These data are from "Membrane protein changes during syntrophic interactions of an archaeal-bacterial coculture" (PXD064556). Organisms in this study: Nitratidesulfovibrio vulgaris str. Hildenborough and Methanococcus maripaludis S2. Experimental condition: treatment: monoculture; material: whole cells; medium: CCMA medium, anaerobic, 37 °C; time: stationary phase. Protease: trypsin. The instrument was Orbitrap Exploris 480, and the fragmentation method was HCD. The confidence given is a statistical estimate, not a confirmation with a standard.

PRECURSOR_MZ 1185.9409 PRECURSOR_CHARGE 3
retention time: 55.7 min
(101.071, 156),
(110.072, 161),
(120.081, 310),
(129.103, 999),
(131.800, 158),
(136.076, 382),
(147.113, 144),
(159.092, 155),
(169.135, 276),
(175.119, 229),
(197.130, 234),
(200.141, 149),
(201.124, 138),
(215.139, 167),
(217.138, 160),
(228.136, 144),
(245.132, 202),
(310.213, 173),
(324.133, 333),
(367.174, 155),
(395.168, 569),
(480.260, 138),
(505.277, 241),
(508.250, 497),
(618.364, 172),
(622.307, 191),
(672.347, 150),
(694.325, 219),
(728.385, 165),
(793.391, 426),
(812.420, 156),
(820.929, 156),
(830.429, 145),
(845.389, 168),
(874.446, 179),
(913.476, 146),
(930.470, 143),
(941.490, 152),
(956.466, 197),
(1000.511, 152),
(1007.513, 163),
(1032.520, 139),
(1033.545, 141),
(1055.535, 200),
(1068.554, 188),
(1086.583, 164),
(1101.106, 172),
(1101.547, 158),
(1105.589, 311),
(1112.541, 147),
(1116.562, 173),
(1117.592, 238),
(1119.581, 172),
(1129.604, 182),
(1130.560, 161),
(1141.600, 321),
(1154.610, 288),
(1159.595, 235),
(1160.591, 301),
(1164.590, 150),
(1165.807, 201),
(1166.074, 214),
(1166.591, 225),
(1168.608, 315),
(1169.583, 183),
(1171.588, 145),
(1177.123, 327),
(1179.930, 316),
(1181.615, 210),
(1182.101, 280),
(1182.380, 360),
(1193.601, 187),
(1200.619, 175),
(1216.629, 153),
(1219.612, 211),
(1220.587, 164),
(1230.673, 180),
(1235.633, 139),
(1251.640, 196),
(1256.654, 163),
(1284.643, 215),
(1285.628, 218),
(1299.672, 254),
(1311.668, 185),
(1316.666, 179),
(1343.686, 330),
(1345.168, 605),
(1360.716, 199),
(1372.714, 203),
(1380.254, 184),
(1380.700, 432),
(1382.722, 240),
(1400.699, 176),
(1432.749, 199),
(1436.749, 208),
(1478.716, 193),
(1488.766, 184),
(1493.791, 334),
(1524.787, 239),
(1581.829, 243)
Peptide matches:
1. ADHAIGEVYVETNKLLAENEELEQEILNLMK (99%)
Theoretical neutral mass: 3554.7814 Da | Explained intensity: 31% | Cleavages seen: 16 of 30 | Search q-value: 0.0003 | Observed mass: 3554.801 Da | Order not fixed by the main ion series: A1-H3, G6-E7, E11-T12, N13-L15, L16-N19, Q24-I26, N28-M30
Peak identities:
- immonium Q, 101.07
- immonium H, 110.07
- y1-H2O, 129.10
- immonium Y, 136.08
- y1, 147.11
- b3, 324.13
- a4, 367.17
- b4, 395.17
- a5, 480.26
- y4, 505.28
- b5, 508.25
- y5, 618.36
- b7, 694.33
- b8, 793.39
- b15-NH3 2+, 812.42
- b15 2+, 820.93
- b9, 956.47
- b10, 1055.54
- y9, 1117.59
- precursor-H2O 3+, 1179.93
- y10, 1230.67
- b23 2+, 1284.64
- b12, 1285.63
- y12, 1488.77
- y26 2+, 1524.79